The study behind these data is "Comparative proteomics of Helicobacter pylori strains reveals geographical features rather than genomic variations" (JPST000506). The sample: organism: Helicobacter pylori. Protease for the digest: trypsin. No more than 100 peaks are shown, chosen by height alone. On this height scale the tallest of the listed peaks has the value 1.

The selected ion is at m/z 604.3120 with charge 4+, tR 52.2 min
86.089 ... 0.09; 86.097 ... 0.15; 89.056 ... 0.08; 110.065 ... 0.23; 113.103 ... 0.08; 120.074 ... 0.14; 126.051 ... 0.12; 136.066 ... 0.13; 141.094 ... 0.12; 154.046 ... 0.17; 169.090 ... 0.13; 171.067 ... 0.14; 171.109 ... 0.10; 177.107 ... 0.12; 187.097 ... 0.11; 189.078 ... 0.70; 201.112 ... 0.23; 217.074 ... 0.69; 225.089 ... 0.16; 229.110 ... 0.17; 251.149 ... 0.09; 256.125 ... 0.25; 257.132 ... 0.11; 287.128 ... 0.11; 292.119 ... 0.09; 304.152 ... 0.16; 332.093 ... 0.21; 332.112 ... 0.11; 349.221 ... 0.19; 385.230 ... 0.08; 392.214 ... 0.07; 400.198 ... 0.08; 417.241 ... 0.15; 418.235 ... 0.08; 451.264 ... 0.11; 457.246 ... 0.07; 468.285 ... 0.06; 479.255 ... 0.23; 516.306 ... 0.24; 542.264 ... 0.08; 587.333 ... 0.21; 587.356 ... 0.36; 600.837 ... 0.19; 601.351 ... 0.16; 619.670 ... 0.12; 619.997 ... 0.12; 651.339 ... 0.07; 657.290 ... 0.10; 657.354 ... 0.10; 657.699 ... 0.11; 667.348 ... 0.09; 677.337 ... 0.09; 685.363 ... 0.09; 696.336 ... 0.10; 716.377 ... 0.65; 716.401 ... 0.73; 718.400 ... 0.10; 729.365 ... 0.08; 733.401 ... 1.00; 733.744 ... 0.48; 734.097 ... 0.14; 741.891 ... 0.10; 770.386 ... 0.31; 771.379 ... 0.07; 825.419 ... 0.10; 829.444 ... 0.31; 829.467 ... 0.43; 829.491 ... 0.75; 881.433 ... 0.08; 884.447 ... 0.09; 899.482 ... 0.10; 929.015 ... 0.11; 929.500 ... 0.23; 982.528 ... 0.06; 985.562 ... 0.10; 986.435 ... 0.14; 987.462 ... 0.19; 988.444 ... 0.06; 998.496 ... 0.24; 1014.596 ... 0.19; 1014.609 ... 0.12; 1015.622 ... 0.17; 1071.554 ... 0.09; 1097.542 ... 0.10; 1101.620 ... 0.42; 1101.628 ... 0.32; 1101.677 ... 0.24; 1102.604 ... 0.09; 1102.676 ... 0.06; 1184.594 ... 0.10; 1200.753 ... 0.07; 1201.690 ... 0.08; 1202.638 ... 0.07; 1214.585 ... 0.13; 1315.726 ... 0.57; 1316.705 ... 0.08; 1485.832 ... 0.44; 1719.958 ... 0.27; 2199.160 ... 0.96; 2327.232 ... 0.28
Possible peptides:
1. SEDIIHSFGIDVSK[Carbamidomethyl]IEAVIER	0.90
Formula: C106H172N28O36
Calculated mass: 2413.2489 Da
Precursor mass error: -12.4 ppm
Matched intensity: 30%
Protein match: Neuraminyllactose-binding hemagglutinin (F7209_04340, A0ABD6HTK0)
Position in protein: 162-182
Taxon: Helicobacter pylori
Precursor neutral mass: 2413.219 Da
Fragment assignments: 733.401 y19^3+; 716.401 y6; 1315.726 y11; 1485.832 y13; 829.467 y7; 587.356 y5; 1101.628 y9; 2327.232 y20; 1719.958 y15; 516.306 y4; 1014.596 y8; 86.097 imm(L/I); 417.241 y3; 1214.585 b11; 619.670 y16^3+; 929.015 y16^2+; 451.264 internal IIHS; 332.112 b3; 657.354 y17^3+; 677.337 b6-H2O